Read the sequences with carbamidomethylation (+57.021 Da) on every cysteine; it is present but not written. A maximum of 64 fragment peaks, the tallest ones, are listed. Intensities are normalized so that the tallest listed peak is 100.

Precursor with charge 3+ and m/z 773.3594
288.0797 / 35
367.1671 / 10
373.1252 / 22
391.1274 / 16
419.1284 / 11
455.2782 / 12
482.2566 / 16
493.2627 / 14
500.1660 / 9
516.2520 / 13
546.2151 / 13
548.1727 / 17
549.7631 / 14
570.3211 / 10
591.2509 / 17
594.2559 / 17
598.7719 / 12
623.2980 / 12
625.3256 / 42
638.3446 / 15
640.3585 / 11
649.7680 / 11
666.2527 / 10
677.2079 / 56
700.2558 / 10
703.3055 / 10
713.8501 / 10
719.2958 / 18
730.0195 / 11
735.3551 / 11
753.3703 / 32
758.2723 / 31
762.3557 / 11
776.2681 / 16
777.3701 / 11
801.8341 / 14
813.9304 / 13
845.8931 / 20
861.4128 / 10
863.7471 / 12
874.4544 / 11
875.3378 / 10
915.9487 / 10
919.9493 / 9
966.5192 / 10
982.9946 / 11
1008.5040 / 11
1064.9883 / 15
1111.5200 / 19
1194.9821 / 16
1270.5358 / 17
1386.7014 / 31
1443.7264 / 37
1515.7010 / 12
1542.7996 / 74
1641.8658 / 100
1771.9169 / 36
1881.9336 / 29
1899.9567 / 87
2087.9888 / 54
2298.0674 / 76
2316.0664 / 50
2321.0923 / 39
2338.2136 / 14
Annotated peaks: 288.08: b3, 391.13: a4, 419.13: b4, 482.26: y9 2+, 548.17: b5, 625.33: y12 2+, 638.34: y6, 649.77: b12 2+, 677.21: b6, 713.85: y14-NH3 2+, 735.36: y7-H2O, 753.37: y7, 758.27: b7-H2O, 776.27: b7, 875.34: b8, 1386.70: y13, 1443.73: y14, 1542.80: y15, 1641.87: y16, 1881.93: y18-H2O, 1899.96: y18, 2087.99: y20
Leading candidate: DDGMEEVVGHTQGPLDGSLYAK
ID confidence: very strong
Not ruled out: none
PTMs: none; Molecular formula: C98H152N26O37S; Calculated mass: 2317.0532 Da; Cleavages seen: 13 of 21; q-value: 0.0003; Protein: Tensin-1 (TNS1, Q9HBL0); Protein positions: 472-493; Residues the ladder does not order: T11-Q12, P14-L15, G17-K22

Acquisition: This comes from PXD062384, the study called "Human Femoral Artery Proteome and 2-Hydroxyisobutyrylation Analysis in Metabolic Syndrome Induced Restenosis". Source species: Homo sapiens. Digested with trypsin. Spectra were acquired on timsTOF Pro. Processing: isotope clusters collapsed and converted to charge 1; other peaks left as measured.